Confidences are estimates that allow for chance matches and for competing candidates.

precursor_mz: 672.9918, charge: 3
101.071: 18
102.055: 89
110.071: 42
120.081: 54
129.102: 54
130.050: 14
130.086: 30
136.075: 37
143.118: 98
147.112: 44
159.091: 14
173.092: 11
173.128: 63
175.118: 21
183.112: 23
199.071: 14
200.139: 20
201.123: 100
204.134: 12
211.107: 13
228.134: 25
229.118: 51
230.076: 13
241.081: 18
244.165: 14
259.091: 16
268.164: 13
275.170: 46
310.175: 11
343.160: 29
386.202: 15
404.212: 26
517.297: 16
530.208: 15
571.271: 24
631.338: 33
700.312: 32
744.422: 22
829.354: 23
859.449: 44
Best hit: [Carbamidomethyl]-LPSSEEEESLDINIEGAK (confidence 0.70)
Assignments: 102.06 imm. E, 129.10 y1-H2O, 130.09 y1-NH3, 143.12 a1, 147.11 y1, 200.14 y2-H2O, 201.12 y2-NH3, 228.13 internal IN, 229.12 internal LD, 241.08 internal EE-H2O, 259.09 internal EE, 268.16 b2, 275.17 y3, 343.16 internal DIN, 386.20 y4-H2O, 404.21 y4, 517.30 y5, 530.21 internal PSSEE, 571.27 b5, 631.34 y6, 700.31 b6, 744.42 y7, 829.35 b7, 859.45 y8

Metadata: The sample was prepared from Rattus norvegicus. Experimental condition: method: nanoLC-MS/MS, data-dependent acquisition, label-free. Digestion: trypsin.